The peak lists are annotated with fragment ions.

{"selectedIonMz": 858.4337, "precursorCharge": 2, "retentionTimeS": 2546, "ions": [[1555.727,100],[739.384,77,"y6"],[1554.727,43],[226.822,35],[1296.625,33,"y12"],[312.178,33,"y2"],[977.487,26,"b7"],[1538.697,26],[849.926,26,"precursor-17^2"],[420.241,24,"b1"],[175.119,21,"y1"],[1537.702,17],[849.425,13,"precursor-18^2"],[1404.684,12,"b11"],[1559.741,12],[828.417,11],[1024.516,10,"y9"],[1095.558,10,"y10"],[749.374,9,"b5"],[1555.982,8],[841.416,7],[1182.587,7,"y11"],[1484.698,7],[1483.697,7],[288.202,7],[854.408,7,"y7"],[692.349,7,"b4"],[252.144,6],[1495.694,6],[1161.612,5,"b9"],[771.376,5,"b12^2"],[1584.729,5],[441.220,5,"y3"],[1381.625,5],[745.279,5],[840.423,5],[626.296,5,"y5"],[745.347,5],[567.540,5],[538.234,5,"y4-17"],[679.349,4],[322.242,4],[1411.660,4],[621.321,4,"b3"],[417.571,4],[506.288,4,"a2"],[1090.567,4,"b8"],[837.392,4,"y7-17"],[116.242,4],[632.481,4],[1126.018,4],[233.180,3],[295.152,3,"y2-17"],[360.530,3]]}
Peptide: [+304.2071]-DNSAGLDLANEHR (99%)
Elemental formula: C64[13C]7H115N21[15N]2O26; Theoretical neutral mass: 1714.8559 Da; Intensity explained: 50%; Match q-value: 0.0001; Precursor neutral mass: 1714.853 Da

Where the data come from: Proteins were proteolysed with trypsin. Measurements were performed with Orbitrap Fusion Lumos as the instrument.